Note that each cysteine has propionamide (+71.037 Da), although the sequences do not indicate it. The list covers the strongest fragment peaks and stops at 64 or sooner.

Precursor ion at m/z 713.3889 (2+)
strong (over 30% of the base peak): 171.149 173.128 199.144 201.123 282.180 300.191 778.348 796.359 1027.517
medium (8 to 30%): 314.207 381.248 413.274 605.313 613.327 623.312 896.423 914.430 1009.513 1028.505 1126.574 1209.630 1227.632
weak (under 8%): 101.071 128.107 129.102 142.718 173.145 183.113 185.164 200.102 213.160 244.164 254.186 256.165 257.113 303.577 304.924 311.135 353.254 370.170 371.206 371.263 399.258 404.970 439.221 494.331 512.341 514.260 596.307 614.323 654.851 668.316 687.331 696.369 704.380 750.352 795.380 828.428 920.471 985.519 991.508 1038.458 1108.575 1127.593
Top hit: LSVVSEGESHLLR (0.90)
Elemental formula: C61H104N18O21
Calculated mass: 1424.7623 Da
Mass error: +0.6 ppm
Bond coverage: 3 of 12
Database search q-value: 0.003
Protein match: PDZ and LIM domain protein 2 (PDLIM2, Q3T0C8)
Location: 201-213
Order not fixed by the main ion series: L1-S2, S5-R13
Ions assigned:
173.128  a2
183.113  b2-H2O
201.123  b2
282.180  b3-H2O
300.191  b3
371.263  a4
381.248  b4-H2O
399.258  b4
514.260  y9++
613.327  y11++
704.380  parent-H2O++
1027.517  y9
1108.575  y10-H2O
1126.574  y10

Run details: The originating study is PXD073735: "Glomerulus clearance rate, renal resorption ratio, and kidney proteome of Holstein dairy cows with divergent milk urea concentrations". Sample: Bos taurus. Digestion protease: trypsin. The instrument was Q Exactive HF.